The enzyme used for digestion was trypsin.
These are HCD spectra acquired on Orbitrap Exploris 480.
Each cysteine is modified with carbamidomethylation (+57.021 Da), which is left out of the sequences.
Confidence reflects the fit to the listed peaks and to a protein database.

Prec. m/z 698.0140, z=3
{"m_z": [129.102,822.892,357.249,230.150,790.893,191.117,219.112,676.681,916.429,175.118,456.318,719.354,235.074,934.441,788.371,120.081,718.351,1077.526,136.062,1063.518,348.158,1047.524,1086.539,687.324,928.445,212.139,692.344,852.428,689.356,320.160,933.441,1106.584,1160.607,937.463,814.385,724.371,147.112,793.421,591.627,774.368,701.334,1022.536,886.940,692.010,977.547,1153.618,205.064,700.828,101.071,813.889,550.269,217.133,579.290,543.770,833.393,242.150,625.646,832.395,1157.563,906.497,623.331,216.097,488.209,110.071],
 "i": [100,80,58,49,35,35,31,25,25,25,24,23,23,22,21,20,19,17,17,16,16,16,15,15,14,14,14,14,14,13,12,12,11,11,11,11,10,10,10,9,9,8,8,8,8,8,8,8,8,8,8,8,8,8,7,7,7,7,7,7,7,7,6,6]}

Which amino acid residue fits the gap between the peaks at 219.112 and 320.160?
The separation is 101.048, consistent with threonine (T) at residue mass 101.048.

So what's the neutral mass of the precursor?
Neutral mass = 3 × (m/z − 1.00728) = 2091.020 Da.

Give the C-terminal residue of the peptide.
Arginine [R].

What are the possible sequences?
AFTKPFNEAGIQTHM[+15.9949]LDR, probability 99%

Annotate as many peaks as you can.
101.07 [imm(Q)], 110.07 [imm(H)], 120.08 [imm(F)], 175.12 [y1], 191.12 [a2], 219.11 [b2], 242.15 [int AGI], 320.16 [b3], 543.77 [y9(2+)], 550.27 [y4], 579.29 [y10(2+)], 591.63 [y15(3+)], 676.68 [p-CH4SO(3+)], 687.32 [y5], 692.01 [p-H2O(3+)], 692.34 [p-NH3(3+)], 700.83 [y12(2+)], 701.33 [y12(2+) 13C], 724.37 [y6-CH4SO], 774.37 [y13(2+)], 788.37 [y6], 790.89 [y14-CH4SO(2+)], 813.89 [y14-H2O(2+)], 814.39 [y14-NH3(2+)], 822.89 [y14(2+)], 852.43 [y7-CH4SO], 886.94 [y15(2+)], 916.43 [y7], 937.46 [y16(2+)], 1022.54 [y9-CH4SO], 1063.52 [b10], 1086.54 [y9], 1157.56 [y10]